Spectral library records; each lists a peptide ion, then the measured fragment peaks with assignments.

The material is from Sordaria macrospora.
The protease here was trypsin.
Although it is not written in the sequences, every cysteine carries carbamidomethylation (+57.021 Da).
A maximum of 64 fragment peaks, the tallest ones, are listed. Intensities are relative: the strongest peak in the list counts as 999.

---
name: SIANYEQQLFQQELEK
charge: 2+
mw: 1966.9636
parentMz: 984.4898
data:
  136.0744: 134  # Y immonium
  147.1126: 139  # y1
  173.1282: 531  # a2
  186.0871: 197  # AN internal
  201.1233: 410  # b2
  240.0970: 70  # EQ-H2O internal
  250.1182: 106  # NY-CO internal
  257.1240: 72  # QQ internal
  258.1088: 65  # EQ internal
  258.1442: 135  # y2-H2O
  272.1595: 150  # b3
  276.1570: 115  # y2
  278.1122: 79  # NY internal
  293.1117: 88  # YE internal
  301.7890: 47
  304.1276: 77
  341.1817: 70
  349.1508: 91  # ANY internal
  368.1536: 54
  386.2076: 98  # b4
  389.2397: 205  # y3
  407.1551: 73  # NYE internal
  461.1640: 64
  478.1913: 71  # ANYE internal
  500.2622: 116  # y4-H2O
  504.2460: 145
  518.2818: 196  # y4
  521.2717: 45  # a5
  531.2545: 37  # b5-H2O
  532.2391: 107  # b5-NH3
  549.2686: 156  # b5
  628.3126: 176
  633.2835: 37
  643.2704: 42
  646.3352: 340  # y5
  660.2975: 64  # b6-H2O
  661.2805: 92  # b6-NH3
  678.3019: 51  # b6
  756.3909: 130  # y6-H2O
  757.3671: 228  # y6-NH3
  774.3928: 421  # y6
  847.3935: 40
  886.4237: 50
  917.3844: 40  # b8-NH3
  920.4949: 36
  921.4621: 999  # y7
  934.4183: 38  # b8
  1030.4750: 36  # b9-NH3
  1034.5453: 622  # y8
  1035.5249: 57
  1144.5804: 71  # y9-H2O
  1145.5887: 223  # y9-NH3
  1162.6096: 432  # y9
  1256.5771: 42
  1272.6387: 43  # y10-H2O
  1273.6403: 431  # y10-NH3
  1290.6624: 445  # y10
  1384.6565: 90
  1401.6689: 192
  1419.7119: 686  # y11
  1420.6897: 45
  1582.7703: 216  # y12
  1696.7961: 109  # y13
  1767.8312: 125  # y14
Estimated confidence: 0.99

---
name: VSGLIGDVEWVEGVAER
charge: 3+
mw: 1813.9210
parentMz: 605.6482
data:
  130.0654: 117
  132.0809: 39
  159.0915: 397  # W immonium
  159.1126: 25  # a2
  175.1189: 117  # y1
  187.0871: 48
  187.1077: 57  # b2
  201.0872: 19  # AE internal
  201.1236: 33  # VE-CO internal
  226.1182: 73  # b3-H2O
  229.1186: 76  # VE internal
  240.1344: 26
  244.1288: 45  # b3
  258.1586: 56
  269.1261: 18
  272.1245: 28  # GDV internal
  286.1386: 65  # IGD internal
  298.1179: 27
  304.1606: 49  # y2
  329.2187: 89  # a4
  357.2149: 78  # b4
  358.1727: 27  # y3-NH3
  371.2297: 60  # SGLI internal
  375.1979: 181  # y3
  385.2095: 13  # IGDV internal
  397.1857: 14  # VEW-H2O internal
  401.1660: 20  # GDVE internal
  412.1845: 17
  415.1959: 30  # VEW internal
  425.2796: 25
  442.3044: 34  # a5
  456.2395: 13
  464.7320: 14  # y8-NH3++
  470.2961: 50  # b5
  474.2663: 66  # y4
  514.2576: 43  # y5-NH3
  525.2656: 20
  531.2887: 676  # y5
  543.2770: 23
  587.2517: 24
  624.3353: 38  # b7-H2O
  628.3231: 13
  642.3309: 168
  643.3136: 15
  660.3311: 999  # y6
  723.3857: 38
  739.3582: 13
  741.4111: 39  # b8
  757.3730: 36
  759.3990: 432  # y7
  771.3820: 53
  842.4586: 18  # a9
  852.4429: 38  # b9-H2O
  863.4710: 13
  870.4542: 152  # b9
  943.4483: 21
  945.4817: 279  # y8
  946.4729: 27
  957.4618: 23
  1038.5162: 48  # b10-H2O
  1056.5348: 105  # b10
  1074.5214: 90  # y9
  1173.5632: 14
  1345.6211: 54
Estimated confidence: 0.99

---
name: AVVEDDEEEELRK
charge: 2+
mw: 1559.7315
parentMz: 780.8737
data:
  126.4524: 12
  126.4753: 13
  129.1029: 20  # y1-H2O
  143.1177: 734  # a2
  147.1126: 46  # y1
  171.1128: 917  # b2
  171.1489: 49  # VV-CO internal
  198.6336: 26
  199.1444: 28  # VV internal
  201.1230: 153  # VE-CO internal
  225.1593: 149
  229.1181: 254  # VE internal
  245.0764: 16  # ED internal
  252.1691: 12  # b3-H2O
  270.1809: 290  # b3
  288.2037: 26
  300.1553: 41
  303.2137: 97  # y2
  342.0919: 24  # EDD-H2O internal
  344.1470: 116  # VED internal
  360.1041: 24  # EDD internal
  371.2309: 27  # a4
  399.2257: 31  # b4
  415.1860: 14
  416.2965: 138  # y3
  459.1712: 87  # VEDD internal
  466.7372: 12  # y7++
  489.1428: 18  # EDDE internal
  524.2509: 33  # y8++
  545.3391: 130  # y4
  581.7646: 79  # y9++
  618.1880: 21
  628.2679: 35
  637.2826: 110  # y10-H2O++
  646.2874: 129  # y10++
  659.2548: 15
  674.3823: 188  # y5
  675.3372: 16
  677.8081: 57
  686.8141: 33  # y11-H2O++
  695.8190: 448  # y11++
  745.3438: 39
  758.3102: 15  # b7
  785.4149: 21  # y6-H2O
  803.4252: 254  # y6
  804.3856: 19
  914.4506: 77  # y7-H2O
  919.3915: 33
  932.4711: 368  # y7
  1016.4005: 32  # b9
  1034.4160: 69
  1047.4979: 437  # y8
  1144.5029: 92  # y9-H2O
  1145.4634: 106
  1162.5154: 926  # y9
  1163.4757: 101
  1244.5225: 33
  1262.5293: 61
  1273.5404: 286  # y10-H2O
  1291.5657: 999  # y10
  1292.5317: 17
  1372.6179: 67  # y11-H2O
  1390.6267: 634  # y11
  1432.6399: 29
Estimated confidence: 0.99